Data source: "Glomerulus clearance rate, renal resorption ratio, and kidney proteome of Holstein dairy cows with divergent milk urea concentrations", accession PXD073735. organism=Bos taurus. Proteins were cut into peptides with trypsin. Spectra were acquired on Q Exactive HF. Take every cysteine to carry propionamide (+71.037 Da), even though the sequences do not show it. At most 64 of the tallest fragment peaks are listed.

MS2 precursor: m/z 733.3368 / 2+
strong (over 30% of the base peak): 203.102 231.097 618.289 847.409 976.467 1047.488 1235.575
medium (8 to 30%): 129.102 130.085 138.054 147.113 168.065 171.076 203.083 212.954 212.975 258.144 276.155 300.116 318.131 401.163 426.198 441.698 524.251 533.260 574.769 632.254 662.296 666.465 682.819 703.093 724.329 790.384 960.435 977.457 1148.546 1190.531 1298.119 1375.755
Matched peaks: [(147.11, "y1"), (276.16, "y2"), (533.26, "y4"), (662.30, "y5"), (790.38, "y6"), (847.41, "y7"), (976.47, "y8"), (1047.49, "y9"), (524.25, "y9²⁺"), (1148.55, "y10"), (574.77, "y10²⁺"), (1235.58, "y11"), (618.29, "y11²⁺"), (682.82, "y12²⁺"), (231.10, "b2"), (318.13, "b3"), (1190.53, "b11"), (129.10, "y1-H2O"), (130.09, "y1-NH3"), (258.14, "y2-H2O"), (300.12, "b3-H2O"), (401.16, "b4-H2O"), (203.10, "a2"), (724.33, "precursor-H2O²⁺")]
Proposed peptides:
  TESTAEGKEQEEK [0.99]
Formula: C58H96N16O28
Theoretical neutral mass: 1464.6580 Da
Matched intensity: 80%
Backbone bonds with an ion: 11 of 12
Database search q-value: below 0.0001
From protein: Matrin 3 (MATR3, A0AAA9TE63)
Position in protein: 618-630
Protein's organism: Bos taurus